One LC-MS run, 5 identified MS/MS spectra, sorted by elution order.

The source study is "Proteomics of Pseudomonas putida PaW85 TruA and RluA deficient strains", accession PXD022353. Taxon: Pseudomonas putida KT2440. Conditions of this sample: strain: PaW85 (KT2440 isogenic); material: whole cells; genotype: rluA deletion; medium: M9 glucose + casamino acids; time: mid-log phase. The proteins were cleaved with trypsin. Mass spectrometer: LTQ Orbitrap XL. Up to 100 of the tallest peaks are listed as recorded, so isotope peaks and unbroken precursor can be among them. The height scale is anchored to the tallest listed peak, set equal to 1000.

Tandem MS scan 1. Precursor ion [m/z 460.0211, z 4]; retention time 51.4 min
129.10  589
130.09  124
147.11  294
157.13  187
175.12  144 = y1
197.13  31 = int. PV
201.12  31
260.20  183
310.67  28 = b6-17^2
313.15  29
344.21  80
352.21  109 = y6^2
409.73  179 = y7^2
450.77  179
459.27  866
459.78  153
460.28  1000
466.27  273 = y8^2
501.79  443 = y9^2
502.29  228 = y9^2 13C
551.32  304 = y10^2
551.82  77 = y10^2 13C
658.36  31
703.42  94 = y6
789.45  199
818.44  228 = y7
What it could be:
  VKPNTPVVAIDTNGKKR (prob. 0.90)
Bonds covered: 6 of 16

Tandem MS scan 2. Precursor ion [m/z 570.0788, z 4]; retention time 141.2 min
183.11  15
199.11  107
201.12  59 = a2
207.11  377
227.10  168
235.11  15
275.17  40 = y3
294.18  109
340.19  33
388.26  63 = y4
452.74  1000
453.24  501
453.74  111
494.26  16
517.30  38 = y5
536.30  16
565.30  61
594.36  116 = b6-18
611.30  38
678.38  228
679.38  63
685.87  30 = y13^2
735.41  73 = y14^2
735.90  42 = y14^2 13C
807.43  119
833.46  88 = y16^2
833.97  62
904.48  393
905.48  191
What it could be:
  EVGVKVPVVVRLEGNNAELGAK (prob. 0.90)
Bonds covered: 6 of 21
Another precursor seems to contribute: AYPELAAEFK (2+), giving 235.11 [b2], 294.18 [y2], 494.26 [y4], 678.38 [y6], 807.43 [y7], 904.48 [y8]

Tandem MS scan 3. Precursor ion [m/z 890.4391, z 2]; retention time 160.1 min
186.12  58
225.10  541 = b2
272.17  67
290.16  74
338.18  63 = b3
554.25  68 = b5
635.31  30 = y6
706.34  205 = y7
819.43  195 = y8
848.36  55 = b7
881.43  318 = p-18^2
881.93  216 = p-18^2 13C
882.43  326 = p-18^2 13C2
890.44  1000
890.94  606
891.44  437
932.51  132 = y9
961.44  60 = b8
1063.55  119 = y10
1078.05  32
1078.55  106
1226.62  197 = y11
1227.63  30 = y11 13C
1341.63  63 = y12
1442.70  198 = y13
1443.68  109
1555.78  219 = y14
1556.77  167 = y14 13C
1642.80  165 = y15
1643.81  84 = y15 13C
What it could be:
  HSLTDYMIIATGTSNR (prob. 0.99)
Bonds covered: 10 of 15

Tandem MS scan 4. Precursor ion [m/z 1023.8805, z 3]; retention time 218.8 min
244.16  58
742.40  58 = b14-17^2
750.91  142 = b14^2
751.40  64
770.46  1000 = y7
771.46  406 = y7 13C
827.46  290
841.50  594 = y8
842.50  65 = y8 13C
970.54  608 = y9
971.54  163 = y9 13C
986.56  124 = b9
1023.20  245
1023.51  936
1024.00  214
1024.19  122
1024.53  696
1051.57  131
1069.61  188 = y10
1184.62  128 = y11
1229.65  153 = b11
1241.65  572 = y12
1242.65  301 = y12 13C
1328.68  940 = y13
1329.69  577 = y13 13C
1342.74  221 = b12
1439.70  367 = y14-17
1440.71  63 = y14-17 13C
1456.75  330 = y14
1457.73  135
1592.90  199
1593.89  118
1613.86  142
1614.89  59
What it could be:
  VGPVTQKLYNELTGIQSGDVEAPAGWIVK (prob. 0.90)
Bonds covered: 12 of 28

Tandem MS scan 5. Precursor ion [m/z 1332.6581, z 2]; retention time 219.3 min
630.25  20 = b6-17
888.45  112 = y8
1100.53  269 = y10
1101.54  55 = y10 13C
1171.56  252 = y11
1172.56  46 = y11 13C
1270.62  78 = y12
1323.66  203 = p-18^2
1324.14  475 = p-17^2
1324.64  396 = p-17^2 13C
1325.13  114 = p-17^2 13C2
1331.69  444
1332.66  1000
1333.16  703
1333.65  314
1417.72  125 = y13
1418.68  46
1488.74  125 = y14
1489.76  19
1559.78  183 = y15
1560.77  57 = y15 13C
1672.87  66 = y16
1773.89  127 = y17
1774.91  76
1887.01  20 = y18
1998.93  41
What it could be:
  QFNEAGMLTLAAFVAPDAEGREQAK (prob. 0.90)
Bonds covered: 10 of 24